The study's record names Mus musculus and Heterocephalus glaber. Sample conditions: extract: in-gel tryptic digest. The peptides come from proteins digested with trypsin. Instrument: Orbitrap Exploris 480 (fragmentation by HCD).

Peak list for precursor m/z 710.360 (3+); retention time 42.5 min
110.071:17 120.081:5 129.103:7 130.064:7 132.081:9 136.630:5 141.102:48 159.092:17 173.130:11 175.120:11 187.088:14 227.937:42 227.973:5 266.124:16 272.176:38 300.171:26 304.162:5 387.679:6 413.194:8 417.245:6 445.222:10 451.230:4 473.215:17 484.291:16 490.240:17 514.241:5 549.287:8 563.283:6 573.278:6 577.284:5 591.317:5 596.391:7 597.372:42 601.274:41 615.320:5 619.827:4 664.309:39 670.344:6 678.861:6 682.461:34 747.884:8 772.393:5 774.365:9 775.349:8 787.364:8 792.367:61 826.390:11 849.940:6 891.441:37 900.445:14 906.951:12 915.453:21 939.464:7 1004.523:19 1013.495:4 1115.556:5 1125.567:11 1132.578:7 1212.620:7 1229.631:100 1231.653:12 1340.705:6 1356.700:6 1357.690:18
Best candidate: LWSTFHQPQLVQSC(+57.02)LER
Reliability: confident
Mods: carbamidomethylation on C14 | Formula: C95H145N27O27S | Intensity explained: 61% | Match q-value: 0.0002
Ion assignments: [(1229.63, "y10"), (792.37, "y6"), (664.31, "y5"), (272.18, "a2"), (891.44, "y7"), (300.17, "b2"), (915.45, "y15^2+"), (1004.52, "y8"), (1357.69, "y11"), (490.24, "b8-H2O^2+"), (473.22, "internal STFH"), (110.07, "imm H"), (159.09, "imm W"), (266.12, "internal HQ"), (900.45, "b7"), (906.95, "y15-NH3^2+"), (175.12, "y1"), (1125.57, "b9"), (774.37, "y6-H2O"), (747.88, "y12^2+"), (413.19, "internal FHQ"), (775.35, "y6-NH3"), (1212.62, "y10-NH3"), (1132.58, "y9"), (417.25, "y3"), (387.68, "y6-H2O^2+"), (563.28, "b9^2+"), (670.34, "y11-H2O^2+"), (772.39, "b6"), (615.32, "y10^2+"), (577.28, "y4"), (1115.56, "y9-NH3"), (120.08, "imm F"), (304.16, "y2"), (514.24, "internal TFHQ"), (619.83, "b10^2+")]